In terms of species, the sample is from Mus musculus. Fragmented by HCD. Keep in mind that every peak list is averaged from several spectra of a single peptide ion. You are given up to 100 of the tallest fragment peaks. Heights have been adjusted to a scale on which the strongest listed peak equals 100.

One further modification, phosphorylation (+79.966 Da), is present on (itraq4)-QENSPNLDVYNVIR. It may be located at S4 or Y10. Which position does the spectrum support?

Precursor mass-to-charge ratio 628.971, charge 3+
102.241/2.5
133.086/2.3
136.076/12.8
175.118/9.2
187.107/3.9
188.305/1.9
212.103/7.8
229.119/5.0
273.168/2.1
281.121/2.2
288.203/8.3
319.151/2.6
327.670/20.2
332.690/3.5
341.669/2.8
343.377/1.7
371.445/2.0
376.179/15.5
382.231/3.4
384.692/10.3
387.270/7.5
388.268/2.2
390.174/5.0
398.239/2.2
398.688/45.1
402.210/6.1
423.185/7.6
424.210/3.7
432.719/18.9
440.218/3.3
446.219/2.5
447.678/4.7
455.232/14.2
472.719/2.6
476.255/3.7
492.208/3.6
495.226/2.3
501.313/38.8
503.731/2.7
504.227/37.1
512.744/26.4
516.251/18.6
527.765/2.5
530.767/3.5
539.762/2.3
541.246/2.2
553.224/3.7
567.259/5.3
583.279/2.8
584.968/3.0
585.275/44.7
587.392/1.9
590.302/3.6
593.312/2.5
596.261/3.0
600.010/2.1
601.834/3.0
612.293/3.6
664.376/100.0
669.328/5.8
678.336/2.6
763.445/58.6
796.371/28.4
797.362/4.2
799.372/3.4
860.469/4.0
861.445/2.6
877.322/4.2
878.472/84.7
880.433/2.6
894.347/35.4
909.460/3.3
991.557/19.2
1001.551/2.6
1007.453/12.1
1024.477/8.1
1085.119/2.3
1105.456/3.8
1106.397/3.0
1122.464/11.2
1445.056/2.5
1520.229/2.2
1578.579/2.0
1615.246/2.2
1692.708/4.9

When tested against y5 at 664.376, y6 at 763.445 and y7 at 878.472, the placement at S4 holds and the placement at Y10 does not. With the modification at S4, the peptide reads (itraq4)-QENS(ph)PNLDVYNVIR.

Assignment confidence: 99%
Peak identities: 136.076 immonium Y, 175.118 y1, 212.103 int PN, 229.119 int LD, 273.168 b1, 288.203 y2, 332.690 y5++, 382.231 y6++, 387.270 y3, 388.268 y3 13C, 402.210 b2, 440.218 int PNLD, 476.255 int VYNV, 492.208 int DVYN, 501.313 y4, 516.251 b3, 585.275 b4-H3PO4, 593.312 y10-NH3++, 601.834 y10++, 664.376 y5, 763.445 y6, 796.371 b6-H3PO4, 797.362 b6-H3PO4 13C, 860.469 y7-H2O, 861.445 y7-NH3, 877.322 b6-NH3, 878.472 y7, 894.347 b6, 909.460 b7-H3PO4, 991.557 y8, 1024.477 b8-H3PO4, 1122.464 b8